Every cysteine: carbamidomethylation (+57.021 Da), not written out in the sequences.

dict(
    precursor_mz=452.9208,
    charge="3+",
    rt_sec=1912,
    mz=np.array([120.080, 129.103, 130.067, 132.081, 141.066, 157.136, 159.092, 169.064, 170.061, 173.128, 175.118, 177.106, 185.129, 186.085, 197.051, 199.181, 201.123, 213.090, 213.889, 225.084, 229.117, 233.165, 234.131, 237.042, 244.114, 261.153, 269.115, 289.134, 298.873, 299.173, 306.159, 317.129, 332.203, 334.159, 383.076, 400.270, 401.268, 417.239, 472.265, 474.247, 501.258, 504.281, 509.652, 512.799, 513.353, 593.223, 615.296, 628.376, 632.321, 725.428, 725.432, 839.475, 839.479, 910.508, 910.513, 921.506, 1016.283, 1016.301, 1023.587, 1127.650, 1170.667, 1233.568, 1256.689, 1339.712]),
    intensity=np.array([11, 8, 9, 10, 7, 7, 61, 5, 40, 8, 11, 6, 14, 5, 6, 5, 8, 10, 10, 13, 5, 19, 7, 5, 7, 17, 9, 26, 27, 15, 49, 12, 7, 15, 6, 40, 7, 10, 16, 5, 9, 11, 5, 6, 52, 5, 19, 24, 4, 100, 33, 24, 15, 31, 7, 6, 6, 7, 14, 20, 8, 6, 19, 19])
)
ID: WFLANPDLPKR (99%)
Mods: none | Molecular formula: C65H97N17O15 | Theoretical neutral mass: 1355.7350 Da | Precursor mass error: +4.1 ppm | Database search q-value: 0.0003 | Residues the ladder does not order: P9-K10
Identified fragments: 159.092 imm W, 513.353 y4, 306.159 a2, 400.270 y3, 725.432 y6, 839.475 y7, 628.376 y5, 615.296 b5-NH3, 334.159 b2, 299.173 int LAN, 1023.587 y9, 175.118 y1, 120.080 imm F, 1170.667 y10, 910.513 y8, 632.321 b5

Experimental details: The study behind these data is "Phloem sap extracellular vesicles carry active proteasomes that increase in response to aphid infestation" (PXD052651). This sample is of Cucumis melo var. momordica origin. Recorded for this sample: material: phloem sap extracellular vesicles. Cleaved with trypsin. Instrument of acquisition: TripleTOF 5600.